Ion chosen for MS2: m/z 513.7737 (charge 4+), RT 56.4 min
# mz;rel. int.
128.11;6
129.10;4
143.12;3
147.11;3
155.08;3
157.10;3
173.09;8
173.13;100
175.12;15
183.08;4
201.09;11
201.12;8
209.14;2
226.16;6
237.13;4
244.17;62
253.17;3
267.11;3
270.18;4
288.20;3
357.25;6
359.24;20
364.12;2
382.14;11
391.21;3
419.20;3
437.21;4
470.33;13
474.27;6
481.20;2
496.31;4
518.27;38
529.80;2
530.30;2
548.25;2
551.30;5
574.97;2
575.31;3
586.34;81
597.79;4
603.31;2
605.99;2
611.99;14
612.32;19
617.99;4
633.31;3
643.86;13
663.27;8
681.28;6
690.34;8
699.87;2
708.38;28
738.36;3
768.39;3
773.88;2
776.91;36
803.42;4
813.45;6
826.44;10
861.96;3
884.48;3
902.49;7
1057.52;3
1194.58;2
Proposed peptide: SIEAVHEDIRVLSEDAIR
Probability: 99%
Modified residues: none
Precursor error: +0.5 ppm
Cleavages seen: 16 of 17
Taxon: Homo sapiens
Neutral mass: 2051.066 Da
Annotated peaks:
mz,ion
175.12,y1+
288.20,y2+
359.24,y3+
474.27,y4+
603.31,y5+
690.34,y6+
803.42,y7+
902.49,y8+
529.80,y9++
586.34,y10++
643.86,y11++
708.38,y12++
776.91,y13++
518.27,y13+++
826.44,y14++
551.30,y14+++
861.96,y15++
574.97,y15+++
617.99,y16+++
201.12,b2+
884.48,y8-H2O+
768.39,y13-NH3++
173.13,a2+
173.09,internal EA-CO
183.08,internal EA-H2O
201.09,internal EA
209.14,internal VH-CO
237.13,internal VH
267.11,internal HE
364.12,internal HED-H2O
382.14,internal HED
437.21,internal EAVH
481.20,internal VHED
530.30,y9++ iso1
575.31,y15+++ iso1

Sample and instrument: Sample from Homo sapiens. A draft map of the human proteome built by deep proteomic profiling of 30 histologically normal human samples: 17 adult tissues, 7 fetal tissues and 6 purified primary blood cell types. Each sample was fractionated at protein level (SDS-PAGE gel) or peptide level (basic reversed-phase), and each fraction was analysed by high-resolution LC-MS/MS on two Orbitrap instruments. Conditions of this sample: clinical group: histologically normal; time: fetal; material: ovary; extract: basic reversed-phase peptide fractionation; method: basic reversed-phase fractionation, LTQ Orbitrap Elite; fraction: 07. The protease here was trypsin. Note that fragmentation was by HCD.